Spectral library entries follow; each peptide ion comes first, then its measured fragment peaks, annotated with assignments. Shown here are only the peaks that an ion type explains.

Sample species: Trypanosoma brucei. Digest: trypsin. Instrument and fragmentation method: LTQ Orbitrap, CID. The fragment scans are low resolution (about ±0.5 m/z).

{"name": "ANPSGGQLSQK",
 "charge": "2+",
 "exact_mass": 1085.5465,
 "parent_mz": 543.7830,
 "ions": {"186.08": [13, "b_2"], "362.33": [26, "y_3"], "442.22": [51, "y_9-18^2"], "451.24": [1000, "y_9^2"], "475.26": [10, "y_4"], "534.97": [125, "precursor-18^2"], "717.35": [21, "y_7"], "725.37": [18, "b_8"], "901.49": [92, "y_9"], "902.53": [41, "y_9 iso1"]}}
Chance of being right: 99%

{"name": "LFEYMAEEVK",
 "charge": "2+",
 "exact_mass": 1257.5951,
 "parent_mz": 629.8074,
 "ions": {"233.25": [171, "a_2"], "261.24": [139, "b_2"], "375.18": [67, "y_3"], "390.22": [69, "b_3"], "504.31": [157, "y_4"], "553.39": [68, "b_4"], "573.46": [47, "y_9^2"], "575.36": [225, "y_5"], "576.42": [33, "y_5 iso1"], "706.26": [211, "y_6"], "707.36": [78, "y_6 iso1"], "755.18": [114, "b_6"], "869.39": [407, "y_7"], "870.35": [71, "y_7 iso1"], "998.43": [1000, "y_8"], "999.55": [204, "y_8 iso1"], "1112.38": [257, "b_9"], "1113.53": [122, "b_9 iso1"], "1145.52": [73, "y_9"]}}
Chance of being right: 99%